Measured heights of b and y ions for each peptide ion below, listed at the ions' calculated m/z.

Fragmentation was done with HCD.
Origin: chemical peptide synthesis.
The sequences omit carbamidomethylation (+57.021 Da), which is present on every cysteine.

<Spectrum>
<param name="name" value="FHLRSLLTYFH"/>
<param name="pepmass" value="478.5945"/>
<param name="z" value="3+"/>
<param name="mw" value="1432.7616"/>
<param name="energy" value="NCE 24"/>
<x>156.08 277.66 284.13 285.13 303.15 321.18 340.67 377.72 398.22 434.26 466.21 484.79 518.78 566.32 567.26 575.32 639.85 643.85 680.34 754.44 867.52 968.57 1131.63</x>
<abundance>56 4 4 49 10 4 4 25 4 27 8 18 9 16 20 100 5 19 8 5 3 3 6</abundance>
<ann>"y1+" "b4++" "y4++" "b2+" "y2+" "b5++" "y5++" "b6++" "b3+" "b7++" "y3+" "b8++" "y8++" "b9++" "y4+" "y9++" "b10++" "y10++" "y5+" "b6+" "b7+" "b8+" "b9+"</ann>
</Spectrum>

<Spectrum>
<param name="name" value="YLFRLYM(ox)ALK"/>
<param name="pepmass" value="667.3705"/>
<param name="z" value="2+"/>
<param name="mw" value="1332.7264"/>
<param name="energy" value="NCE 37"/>
<x>147.11 260.20 277.15 331.23 428.74 478.27 502.26 529.30 580.32 585.84 641.33 693.41 754.42 856.47 910.52 1003.51 1057.59 1074.54 1170.67 1187.63</x>
<abundance>100 45 31 17 9 4 16 1 32 2 2 19 2 45 1 22 7 40 2 7</abundance>
<ann>"y1+" "y2+" "b2+" "y3+" "b6++" "y4+" "b7++" "y8++" "b4+" "y9++" "y5+" "b5+" "y6+" "b6+" "y7+" "b7+" "y8+" "b8+" "y9+" "b9+"</ann>
</Spectrum>

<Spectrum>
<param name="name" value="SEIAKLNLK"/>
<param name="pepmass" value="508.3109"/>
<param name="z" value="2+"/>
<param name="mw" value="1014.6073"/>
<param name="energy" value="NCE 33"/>
<x>147.11 217.08 260.20 330.17 343.73 374.24 400.27 401.20 464.79 487.32 615.42 642.38 686.46 756.43 799.54 869.51</x>
<abundance>30 97 11 18 5 20 31 6 9 29 38 6 100 11 57 4</abundance>
<ann>"y1+" "b2+" "y2+" "b3+" "y6++" "y3+" "y7++" "b4+" "y8++" "y4+" "y5+" "b6+" "y6+" "b7+" "y7+" "b8+"</ann>
</Spectrum>

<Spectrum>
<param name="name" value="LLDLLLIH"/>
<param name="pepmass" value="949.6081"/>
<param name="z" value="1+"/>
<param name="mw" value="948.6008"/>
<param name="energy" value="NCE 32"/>
<x>156.08 227.18 269.16 342.20 382.24 455.29 568.37 681.45</x>
<abundance>25 22 37 59 24 82 100 51</abundance>
<ann>"y1+" "b2+" "y2+" "b3+" "y3+" "b4+" "b5+" "b6+"</ann>
</Spectrum>

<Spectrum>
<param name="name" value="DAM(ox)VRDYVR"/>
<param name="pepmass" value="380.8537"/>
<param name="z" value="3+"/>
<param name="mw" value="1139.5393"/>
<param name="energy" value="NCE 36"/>
<x>175.12 187.07 274.19 354.69 404.23 437.25 477.74 513.26 552.28</x>
<abundance>100 8 23 25 58 58 12 2 38</abundance>
<ann>"y1+" "b2+" "y2+" "y5++" "y6++" "y3+" "y7++" "y8++" "y4+"</ann>
</Spectrum>

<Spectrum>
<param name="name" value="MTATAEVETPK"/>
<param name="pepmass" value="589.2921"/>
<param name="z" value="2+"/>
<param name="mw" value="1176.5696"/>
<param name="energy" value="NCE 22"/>
<x>233.10 244.17 304.13 345.21 405.18 437.73 473.25 474.26 476.22 523.77 573.32 605.26 702.37 704.33 773.40 833.37 874.45 934.42 945.49 1046.54</x>
<abundance>55 13 9 16 15 2 9 8 7 12 13 4 32 3 45 6 51 4 100 32</abundance>
<ann>"b2+" "y2+" "b3+" "y3+" "b4+" "y8++" "y9++" "y4+" "b5+" "y10++" "y5+" "b6+" "y6+" "b7+" "y7+" "b8+" "y8+" "b9+" "y9+" "y10+"</ann>
</Spectrum>

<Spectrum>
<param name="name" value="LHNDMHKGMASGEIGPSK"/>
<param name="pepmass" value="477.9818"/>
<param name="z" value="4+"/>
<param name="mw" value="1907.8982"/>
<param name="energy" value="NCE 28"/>
<x>147.11 166.10 194.61 234.14 251.15 331.20 365.19 388.22 427.19 467.22 470.21 480.22 501.30 532.74 568.26 599.28 611.26 611.78 630.35 640.29 704.81 748.32 774.40</x>
<abundance>10 4 6 6 41 28 4 100 2 2 11 10 46 3 8 2 3 8 6 20 61 5 4</abundance>
<ann>"y1+" "y3++" "y4++" "y2+" "b2+" "y3+" "b3+" "y4+" "b12+++" "b8++" "b13+++" "b4+" "y5+" "b9++" "b10++" "y17+++" "b5+" "b11++" "y6+" "b12++" "b13++" "b6+" "y8+"</ann>
</Spectrum>

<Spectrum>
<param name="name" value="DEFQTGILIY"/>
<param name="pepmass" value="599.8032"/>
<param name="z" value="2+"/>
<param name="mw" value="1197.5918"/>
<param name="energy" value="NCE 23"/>
<x>182.08 245.08 295.17 392.15 408.25 520.20 621.25 678.27 679.40 791.36 904.44 1017.53</x>
<abundance>100 13 32 5 7 6 8 7 6 28 69 39</abundance>
<ann>"y1+" "b2+" "y2+" "b3+" "y3+" "b4+" "b5+" "b6+" "y6+" "b7+" "b8+" "b9+"</ann>
</Spectrum>